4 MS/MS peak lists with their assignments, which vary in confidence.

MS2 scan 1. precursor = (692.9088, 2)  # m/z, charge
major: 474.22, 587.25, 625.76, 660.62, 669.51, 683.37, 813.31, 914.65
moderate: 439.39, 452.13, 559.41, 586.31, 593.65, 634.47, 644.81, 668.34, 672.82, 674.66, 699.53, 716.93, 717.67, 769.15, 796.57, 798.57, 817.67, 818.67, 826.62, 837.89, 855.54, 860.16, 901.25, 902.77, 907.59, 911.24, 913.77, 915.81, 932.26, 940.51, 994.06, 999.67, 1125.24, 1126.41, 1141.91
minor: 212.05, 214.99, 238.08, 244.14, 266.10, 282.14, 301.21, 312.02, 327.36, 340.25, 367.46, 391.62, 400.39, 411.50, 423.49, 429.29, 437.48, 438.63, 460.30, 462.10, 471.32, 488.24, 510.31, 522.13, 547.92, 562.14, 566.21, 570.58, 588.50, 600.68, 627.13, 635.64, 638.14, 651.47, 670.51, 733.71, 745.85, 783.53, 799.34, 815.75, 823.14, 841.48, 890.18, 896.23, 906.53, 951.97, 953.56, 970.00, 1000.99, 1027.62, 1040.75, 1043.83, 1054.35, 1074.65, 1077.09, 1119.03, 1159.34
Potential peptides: {"MKPLVVFVLGGPGA": "85%", "anything else": "15%"}
PTMs: none | Peptide ends: one end was not made by the enzyme
Ion assignments:
| m/z | ion |
|---|---|
| 244.14 | y3+ |
| 301.21 | y4+ |
| 471.32 | y6+ |
| 717.67 | y8+ |
| 668.34 | b6+ |
| 815.75 | b7+ |
| 914.65 | b8+ |
| 1027.62 | b9+ |
| 1141.91 | b11+ |
| 651.47 | b6-NH3+ |
| 798.57 | b7-NH3+ or y9-H2O+ |
| 915.81 | b8+ isotope |

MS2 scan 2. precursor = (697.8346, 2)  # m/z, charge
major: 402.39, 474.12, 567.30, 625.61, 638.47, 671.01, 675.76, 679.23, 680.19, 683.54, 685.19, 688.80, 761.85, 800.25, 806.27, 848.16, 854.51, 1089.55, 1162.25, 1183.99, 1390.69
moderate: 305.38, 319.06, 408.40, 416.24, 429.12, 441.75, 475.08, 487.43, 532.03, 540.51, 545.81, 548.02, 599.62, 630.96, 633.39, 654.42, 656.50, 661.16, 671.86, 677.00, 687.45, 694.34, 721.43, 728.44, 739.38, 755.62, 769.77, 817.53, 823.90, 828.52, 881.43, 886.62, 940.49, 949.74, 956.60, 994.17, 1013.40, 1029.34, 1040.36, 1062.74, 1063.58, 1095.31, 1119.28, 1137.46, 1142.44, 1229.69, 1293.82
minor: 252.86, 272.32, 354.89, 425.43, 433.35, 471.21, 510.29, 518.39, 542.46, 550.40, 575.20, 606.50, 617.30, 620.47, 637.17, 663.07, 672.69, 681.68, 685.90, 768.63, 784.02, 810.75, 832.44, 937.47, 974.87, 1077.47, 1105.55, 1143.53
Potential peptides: {"LQIWDTAGQESF": "90%"}
PTMs: none | Peptide ends: one end was not made by the enzyme
Ion assignments:
| m/z | ion |
|---|---|
| 510.29 | y4+ |
| 567.30 | y5+ |
| 638.47 | y6+ |
| 739.38 | y7+ |
| 854.51 | y8+ |
| 1040.36 | y9+ |
| 656.50 | b5+ |
| 828.52 | b7+ |
| 1229.69 | b11+ |
| 550.40 | y5-NH3+ |
| 620.47 | y6-H2O+ |
| 721.43 | y7-H2O+ |
| 688.80 | parent-H2O++ |

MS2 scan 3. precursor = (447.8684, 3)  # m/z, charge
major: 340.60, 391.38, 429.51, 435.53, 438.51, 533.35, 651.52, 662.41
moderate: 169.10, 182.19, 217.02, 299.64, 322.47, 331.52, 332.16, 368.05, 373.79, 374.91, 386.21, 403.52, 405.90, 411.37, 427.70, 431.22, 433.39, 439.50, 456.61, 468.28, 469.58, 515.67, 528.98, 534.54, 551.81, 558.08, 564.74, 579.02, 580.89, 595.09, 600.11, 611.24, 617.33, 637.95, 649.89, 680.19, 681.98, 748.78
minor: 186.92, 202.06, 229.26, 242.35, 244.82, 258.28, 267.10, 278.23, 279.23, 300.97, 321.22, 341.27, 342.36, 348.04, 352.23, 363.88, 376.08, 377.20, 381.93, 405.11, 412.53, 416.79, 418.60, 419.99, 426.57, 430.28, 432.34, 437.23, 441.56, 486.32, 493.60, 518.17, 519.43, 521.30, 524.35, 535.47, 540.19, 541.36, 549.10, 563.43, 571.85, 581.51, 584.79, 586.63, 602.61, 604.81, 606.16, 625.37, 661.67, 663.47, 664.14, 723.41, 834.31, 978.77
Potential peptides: {"C[+71.0371]KDDEFTHLY": "55%", "anything else": "45%"}
Ion assignments:
| m/z | ion |
|---|---|
| 182.19 | y1+ |
| 340.60 | y5++ |
| 662.41 | b5+ |
| 524.35 | b8++ |
| 580.89 | b9++ |
| 533.35 | y4+ or b4+ |
| 663.47 | b5+ isotope |

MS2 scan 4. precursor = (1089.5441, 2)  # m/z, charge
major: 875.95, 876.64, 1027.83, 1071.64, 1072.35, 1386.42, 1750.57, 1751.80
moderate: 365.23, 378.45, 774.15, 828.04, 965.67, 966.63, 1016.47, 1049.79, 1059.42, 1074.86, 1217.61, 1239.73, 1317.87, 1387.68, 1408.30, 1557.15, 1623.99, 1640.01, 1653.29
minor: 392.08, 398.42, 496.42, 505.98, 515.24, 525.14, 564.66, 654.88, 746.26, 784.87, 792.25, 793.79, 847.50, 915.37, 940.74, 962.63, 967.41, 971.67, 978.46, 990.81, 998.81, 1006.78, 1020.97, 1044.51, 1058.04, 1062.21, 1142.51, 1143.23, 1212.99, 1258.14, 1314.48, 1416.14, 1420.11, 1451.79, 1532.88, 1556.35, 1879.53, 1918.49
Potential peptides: {"PGGSEPPAVFTGDTLFVAGC[+71.0371]GK": "80%", "anything else": "20%"}
Ion assignments:
| m/z | ion |
|---|---|
| 378.45 | y3+ |
| 1239.73 | y12+ |
| 1386.42 | y13+ |
| 875.95 | y17++ |
| 940.74 | y18++ |
| 525.14 | b6+ |
| 792.25 | b9+ |
| 847.50 | y8-H2O+ |

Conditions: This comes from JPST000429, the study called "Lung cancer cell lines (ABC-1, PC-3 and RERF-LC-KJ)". Source organism: Homo sapiens. Cleavage enzyme: trypsin. Note that the data were acquired on LTQ Orbitrap with CID fragmentation. MS2 resolution: low (0.5 m/z tolerance).